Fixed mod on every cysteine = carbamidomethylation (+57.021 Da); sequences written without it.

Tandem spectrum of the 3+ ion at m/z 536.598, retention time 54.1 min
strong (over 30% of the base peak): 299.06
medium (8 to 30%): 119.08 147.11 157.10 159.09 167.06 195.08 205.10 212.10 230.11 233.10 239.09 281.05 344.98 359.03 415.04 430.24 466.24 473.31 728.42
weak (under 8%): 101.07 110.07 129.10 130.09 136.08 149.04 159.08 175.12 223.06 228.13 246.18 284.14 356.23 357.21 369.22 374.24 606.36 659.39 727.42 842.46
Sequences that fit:
1) TMASAAAGSNSWVQVK (very likely)
PTMs: none
Chemical formula: C68H110N20O23S
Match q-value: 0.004
Measured neutral mass: 1606.772 Da
Residues the ladder does not order: T1-M2, A3-S11
Identified fragments: {"147.11": "y1", "246.18": "y2", "374.24": "y3", "473.31": "y4", "659.39": "y5", "233.10": "b2", "129.10": "y1-H2O", "130.09": "y1-NH3", "356.23": "y3-H2O", "357.21": "y3-NH3", "205.10": "a2", "212.10": "internal ASA-H2O", "230.11": "internal ASA", "101.07": "imm Q", "159.09": "imm W"}

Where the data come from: Cleavage enzyme: trypsin. Mass spectrometer Q Exactive HF, fragmentation HCD.